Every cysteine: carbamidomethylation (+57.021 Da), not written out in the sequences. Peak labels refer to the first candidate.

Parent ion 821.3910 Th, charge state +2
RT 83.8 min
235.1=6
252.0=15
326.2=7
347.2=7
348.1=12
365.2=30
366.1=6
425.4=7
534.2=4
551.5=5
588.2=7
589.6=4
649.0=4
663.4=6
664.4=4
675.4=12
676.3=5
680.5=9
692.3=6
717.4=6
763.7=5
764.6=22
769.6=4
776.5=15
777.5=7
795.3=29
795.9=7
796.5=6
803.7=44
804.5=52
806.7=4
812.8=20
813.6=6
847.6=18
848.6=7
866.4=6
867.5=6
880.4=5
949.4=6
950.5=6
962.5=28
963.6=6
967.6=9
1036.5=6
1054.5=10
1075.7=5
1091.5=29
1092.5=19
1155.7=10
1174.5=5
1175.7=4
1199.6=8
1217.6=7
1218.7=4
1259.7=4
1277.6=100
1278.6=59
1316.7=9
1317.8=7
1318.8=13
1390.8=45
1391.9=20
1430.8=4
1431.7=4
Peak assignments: 326.2: y3 +NGK[Label:13C(6)15N(2)] | 425.4: y4 +V | 675.4: y6 +SY | 776.5: y7 +T | 847.6: y8 +A | 962.5: y9 +D | 1091.5: y10 +E | 1277.6: y11 +W | 1390.8: y12 +I | 764.6: y13++ +H | 252.0: b2 +NH | 365.2: b3 +I | 551.5: b4 +W | 680.5: b5 +E | 795.3: b6 +D | 866.4: b7 +A | 967.6: b8 +T | 1054.5: b9 +S | 1217.6: b10 +Y | 1316.7: b11 +V | 1430.8: b12 +N | 1259.7: y11-H2O | 235.1: b2-NH3 | 347.2: b3-H2O | 348.1: b3-NH3 | 534.2: b4-NH3 | 663.4: b5-NH3 | 949.4: b8-H2O | 950.5: b8-NH3 | 1036.5: b9-H2O | 1199.6: b10-H2O | 812.8: precursor-H2O++ | 366.1: b3 isotope | 676.3: y6 isotope | 848.6: y8 isotope | 963.6: y9 isotope | 1092.5: y10 isotope | 1218.7: b10 isotope | 1278.6: y11 isotope | 1317.8: b11 isotope | 1391.9: y12 isotope | 1431.7: b12 isotope
Suggested sequence: NHIWEDATSYVNGK[Label:13C(6)15N(2)]
ID confidence: near certain
Theoretical neutral mass: 1640.7674 Da
Mass error: +0.0 ppm
Matched intensity: 75%
Bonds covered: 12 of 13
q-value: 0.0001
Protein match: Aminopeptidase PepS (pepS, A0A0H3K9D2)
Protein positions: 231-244
Neutral mass: 1640.767 Da

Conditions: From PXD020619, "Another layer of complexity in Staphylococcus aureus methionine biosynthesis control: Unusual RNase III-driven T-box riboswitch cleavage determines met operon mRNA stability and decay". The sample under study is from Staphylococcus aureus subsp. aureus str. Newman. Proteins were cut into peptides with trypsin. The experiment used CID for fragmentation. Fragment masses are of low resolution, good to about 0.5 m/z.